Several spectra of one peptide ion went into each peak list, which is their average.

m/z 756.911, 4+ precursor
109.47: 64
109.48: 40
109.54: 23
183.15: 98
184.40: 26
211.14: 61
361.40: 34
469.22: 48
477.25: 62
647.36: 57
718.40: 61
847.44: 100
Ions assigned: 183.15 int LP-CO; 211.14 int LP; 469.22 int PIEE; 477.25 b2; 647.36 b4; 718.40 b5; 847.44 b6
Possible identities: {"[iTRAQ8plex]-GDLGAELPIEEVPILQEEIINLC[Carbamidomethyl]R": "weak, 60%"}

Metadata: Origin (species): Arabidopsis thaliana. Acquired with HCD fragmentation.